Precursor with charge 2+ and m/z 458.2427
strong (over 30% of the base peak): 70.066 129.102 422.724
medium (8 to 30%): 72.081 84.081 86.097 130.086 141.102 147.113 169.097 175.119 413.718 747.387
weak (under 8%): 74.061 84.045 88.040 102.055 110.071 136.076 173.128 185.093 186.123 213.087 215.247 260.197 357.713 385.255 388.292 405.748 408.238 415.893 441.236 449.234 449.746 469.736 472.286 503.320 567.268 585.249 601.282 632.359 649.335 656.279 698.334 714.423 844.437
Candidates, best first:
  APDEDKIK | very high
Calculated mass: 914.4709 Da
Explained intensity: 85%
Cleavages seen: 7 of 7
Measured neutral mass: 914.471 Da
Order not fixed by the main ion series: none
Assigned peaks:
70.07  imm. P
84.05  imm. E-H2O
84.08  imm. K-NH3
86.10  imm. L/I
88.04  imm. D
102.06  imm. E
129.10  y1-H2O
130.09  y1-NH3
141.10  a2
147.11  y1
169.10  b2
185.09  internal PD-CO
213.09  internal PD
260.20  y2
388.29  y3
413.72  y7-H2O^2+
422.72  y7^2+
449.23  precursor-H2O^2+
503.32  y4
585.25  internal PDEDK
632.36  y5
656.28  b6
698.33  internal PDEDKI
747.39  y6
844.44  y7

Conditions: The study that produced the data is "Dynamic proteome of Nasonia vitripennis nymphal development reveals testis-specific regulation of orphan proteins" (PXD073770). The sample derives from Nasonia vitripennis. The peptides result from digestion with trypsin. The peptides were measured on Q Exactive HF.